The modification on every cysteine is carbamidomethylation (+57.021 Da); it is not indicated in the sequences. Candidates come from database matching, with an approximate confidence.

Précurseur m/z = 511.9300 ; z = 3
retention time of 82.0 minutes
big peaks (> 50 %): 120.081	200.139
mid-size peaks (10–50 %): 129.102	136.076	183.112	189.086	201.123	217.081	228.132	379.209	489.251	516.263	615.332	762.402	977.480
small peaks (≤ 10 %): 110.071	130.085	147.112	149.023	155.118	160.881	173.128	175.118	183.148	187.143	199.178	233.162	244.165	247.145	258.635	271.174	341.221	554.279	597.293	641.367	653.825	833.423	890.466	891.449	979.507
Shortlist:
#1 NLLSESGAFVHGFR, probability 0.99
Mass error: -3.5 ppm
Share of listed intensity explained: 77%
Cleavages seen: 10 of 13
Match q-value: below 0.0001
Protein: Inositol monophosphatase 2 (INM2, Q05533)
Location: 189-202
Organism: Saccharomyces cerevisiae
Assigned peaks: 200.14 [a2+] | 120.08 [imm F] | 228.13 [b2+] | 977.48 [y9+] | 516.26 [y4+] | 379.21 [y3+] | 489.25 [y9++] | 183.11 [int(LS-H2O)] | 189.09 [int(SE-CO)] | 762.40 [y6+] | 615.33 [y5+] | 217.08 [int(SE)] | 201.12 [int(LS)] | 597.29 [y11++] | 890.47 [y8+] | 175.12 [y1+] | 258.64 [y4++] | 341.22 [b3+] | 653.83 [y12++] | 173.13 [int(LS-CO)] | 833.42 [y7+] | 110.07 [imm H] | 247.15 [int(FV)]

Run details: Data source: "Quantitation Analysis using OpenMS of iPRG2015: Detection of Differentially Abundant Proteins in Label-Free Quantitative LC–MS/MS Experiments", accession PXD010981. Sampled organism(s): Saccharomyces cerevisiae. The sample: strain: S288c (ATCC 204508); material: tryptic digest of whole cells with spiked-in protein digests; spike-in mixture: sample 1. Proteolysis: trypsin. Instrument: Q Exactive (fragmentation by HCD).